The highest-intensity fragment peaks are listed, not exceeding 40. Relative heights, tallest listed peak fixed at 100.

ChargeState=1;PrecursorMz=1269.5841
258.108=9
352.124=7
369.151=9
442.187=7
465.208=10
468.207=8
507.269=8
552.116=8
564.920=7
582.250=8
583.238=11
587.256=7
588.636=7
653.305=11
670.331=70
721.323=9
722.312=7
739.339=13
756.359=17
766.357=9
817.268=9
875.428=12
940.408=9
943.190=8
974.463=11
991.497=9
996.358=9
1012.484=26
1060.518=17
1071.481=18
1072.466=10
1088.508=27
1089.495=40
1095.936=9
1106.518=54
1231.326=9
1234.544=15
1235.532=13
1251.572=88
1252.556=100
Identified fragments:
670.331 y5+
1012.484 y8+ +LND
258.108 b2+ +QE
756.359 b6+
974.463 b8+ +FA
1088.508 b9+ +N
653.305 y5-NH3+
582.250 b5-H2O+
583.238 b5-NH3+
739.339 b6-NH3+
1071.481 b9-NH3+
1060.518 a9+
1251.572 prec-H2O+
1252.556 prec-NH3+
Interpretation: QELNDRFANY
Estimated confidence: confident, 99%
Alternatives: n/a
Backbone bonds with an ion: 5 of 9; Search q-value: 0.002

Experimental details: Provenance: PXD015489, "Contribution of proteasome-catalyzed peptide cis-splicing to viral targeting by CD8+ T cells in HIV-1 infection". Taxonomy: Homo sapiens. Recorded for this sample: strain: C8166; material: T cell line cells; treatment: HIV-1 IIIB infection; extract: HLA class I-bound peptides (W6/32 immunoprecipitation). No enzymatic digestion preceded the measurement of these peptides. Mass spectrometer used: Orbitrap Fusion Lumos.